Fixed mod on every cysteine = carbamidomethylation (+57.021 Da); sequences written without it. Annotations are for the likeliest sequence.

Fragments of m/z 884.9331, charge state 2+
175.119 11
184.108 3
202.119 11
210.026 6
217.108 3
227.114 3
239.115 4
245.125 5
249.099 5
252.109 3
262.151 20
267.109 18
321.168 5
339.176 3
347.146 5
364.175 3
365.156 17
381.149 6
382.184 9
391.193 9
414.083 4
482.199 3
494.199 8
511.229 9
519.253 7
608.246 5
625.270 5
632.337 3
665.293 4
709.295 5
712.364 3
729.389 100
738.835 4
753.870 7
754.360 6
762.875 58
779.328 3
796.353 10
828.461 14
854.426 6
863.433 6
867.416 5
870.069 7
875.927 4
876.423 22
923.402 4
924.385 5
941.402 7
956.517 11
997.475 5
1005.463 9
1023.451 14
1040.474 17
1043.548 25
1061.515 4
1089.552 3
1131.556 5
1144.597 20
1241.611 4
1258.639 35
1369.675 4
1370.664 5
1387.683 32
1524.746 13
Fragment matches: 175.119 y_1, 227.114 b_2-H2O, 239.115 internal-HE-CO, 245.125 b_2, 249.099 internal-HE-H2O, 262.151 y_2, 267.109 internal-HE, 364.175 b_3-H2O, 365.156 b_3-NH3, 382.184 b_3, 391.193 y_3, 482.199 internal-HENT, 494.199 b_4-NH3, 511.229 b_4, 519.253 y_4, 608.246 b_5-NH3, 625.270 b_5, 632.337 y_5, 709.295 b_6-NH3, 712.364 y_6-NH3, 729.389 y_6, 753.870 y_13-H2O++, 754.360 b_13++, 762.875 y_13++, 828.461 y_7, 875.927 parent-H2O++, 876.423 parent-NH3++, 923.402 b_8-H2O, 924.385 b_8-NH3, 941.402 b_8, 956.517 y_8, 1023.451 b_9-NH3, 1040.474 b_9, 1043.548 y_9, 1144.597 y_10, 1241.611 y_11-NH3, 1258.639 y_11, 1369.675 y_12-H2O, 1370.664 y_12-NH3, 1387.683 y_12, 1524.746 y_13
Plausible peptides:
1) SR(cit)HENTSQVPLQESR [fairly high, 90%]
Molecular formula: C71H117N25O28
Theoretical neutral mass: 1767.8500 Da
Mass error: +0.9 ppm
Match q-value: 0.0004
Source protein: Filaggrin (FLG, P20930)
Residues whose order the peaks leave open: S1-R2

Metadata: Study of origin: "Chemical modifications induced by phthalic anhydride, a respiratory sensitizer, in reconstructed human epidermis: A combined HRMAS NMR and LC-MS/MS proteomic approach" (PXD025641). Organism(s): Homo sapiens. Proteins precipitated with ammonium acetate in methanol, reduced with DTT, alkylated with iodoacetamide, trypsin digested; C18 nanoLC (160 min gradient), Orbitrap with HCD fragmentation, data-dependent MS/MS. The digest was prepared with trypsin. Measured on Q Exactive HF.